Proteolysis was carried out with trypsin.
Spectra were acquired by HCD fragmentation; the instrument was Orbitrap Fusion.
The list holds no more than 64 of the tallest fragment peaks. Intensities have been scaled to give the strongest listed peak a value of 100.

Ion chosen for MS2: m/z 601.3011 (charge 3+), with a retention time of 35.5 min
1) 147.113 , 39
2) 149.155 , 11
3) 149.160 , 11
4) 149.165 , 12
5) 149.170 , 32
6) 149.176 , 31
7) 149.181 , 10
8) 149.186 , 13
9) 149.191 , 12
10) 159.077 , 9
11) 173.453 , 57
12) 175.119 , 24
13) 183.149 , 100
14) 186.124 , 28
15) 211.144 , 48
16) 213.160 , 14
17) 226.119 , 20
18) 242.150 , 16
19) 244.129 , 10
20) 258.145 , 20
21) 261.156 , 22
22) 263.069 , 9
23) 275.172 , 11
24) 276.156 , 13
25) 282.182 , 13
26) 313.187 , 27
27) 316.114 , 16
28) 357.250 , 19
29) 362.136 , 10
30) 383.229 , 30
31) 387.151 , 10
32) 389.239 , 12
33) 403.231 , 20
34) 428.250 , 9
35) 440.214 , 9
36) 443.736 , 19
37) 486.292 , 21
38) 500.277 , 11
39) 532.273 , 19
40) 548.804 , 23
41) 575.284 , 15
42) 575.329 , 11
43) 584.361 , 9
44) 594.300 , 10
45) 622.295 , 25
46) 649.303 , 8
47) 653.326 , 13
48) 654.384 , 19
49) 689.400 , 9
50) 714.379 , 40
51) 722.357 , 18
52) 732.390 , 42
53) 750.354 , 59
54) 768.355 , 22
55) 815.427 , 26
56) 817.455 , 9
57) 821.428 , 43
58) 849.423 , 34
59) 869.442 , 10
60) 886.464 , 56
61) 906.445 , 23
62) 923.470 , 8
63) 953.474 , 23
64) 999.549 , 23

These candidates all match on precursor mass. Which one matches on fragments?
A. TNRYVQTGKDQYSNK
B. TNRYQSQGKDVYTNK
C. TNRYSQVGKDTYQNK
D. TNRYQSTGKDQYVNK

C
Matched b and y ions stand at 2 for A, 4 for B, 10 for C and 3 for D.

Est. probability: 99%
Peak annotations:
b6 750.354
a7 821.428
y1 147.113
b7 849.423
b5 622.295
b8 906.445
y8 953.474
y2 261.156
y6 768.355
a6 722.357
b10^2 575.284
y5 653.326
y2-17 244.129
a5 594.300
y7-17^2 440.214